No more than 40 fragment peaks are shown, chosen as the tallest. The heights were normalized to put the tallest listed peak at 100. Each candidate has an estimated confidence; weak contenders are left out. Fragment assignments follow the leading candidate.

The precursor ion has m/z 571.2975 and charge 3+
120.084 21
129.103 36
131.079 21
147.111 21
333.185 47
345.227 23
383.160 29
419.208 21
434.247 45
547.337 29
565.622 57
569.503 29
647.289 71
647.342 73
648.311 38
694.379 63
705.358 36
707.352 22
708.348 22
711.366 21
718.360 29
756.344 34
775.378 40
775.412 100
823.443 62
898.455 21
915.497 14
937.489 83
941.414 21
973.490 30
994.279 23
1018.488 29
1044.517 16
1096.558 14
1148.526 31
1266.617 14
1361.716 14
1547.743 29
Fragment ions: 147.111 is y(1)+, 434.247 is y(3)+, 694.379 is y(5)+, 823.443 is y(6)+, 937.489 is y(7)+, 647.342 is y(10)++, 419.208 is b(3)+, 775.412 is b(6)+, 1018.488 is b(8)+, 129.103 is y(1)-H2O+, 1148.526 is b(9)-NH3+, 1547.743 is b(12)-H2O+, 565.622 is precursor-NH3+++
Candidate: FRDIDKNEFITWK (almost certain)
Modifications: none
Molecular formula: C80H118N20O22
Calculated monoisotopic mass: 1710.8730 Da
Precursor error: -1.3 ppm
Explained intensity: 49%
Bonds covered: 6 of 12
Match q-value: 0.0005
Protein match: Rho GDP dissociation inhibitor (D915_009732, A0A2H1BV14)
Protein positions: 173-185
Protein's organism: Fasciola hepatica
Measured neutral mass: 1710.871 Da
Stretches of unproven order: F1-D3, I4-K6, F9-I10, T11-W12

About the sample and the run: Material from Fasciola hepatica was analysed. Conditions of this sample: material: extracellular vesicles from excretory-secretory products; time: adult stage, 5 h culture; extract: gravity flow dialysis isolation. The peptides come from proteins digested with trypsin.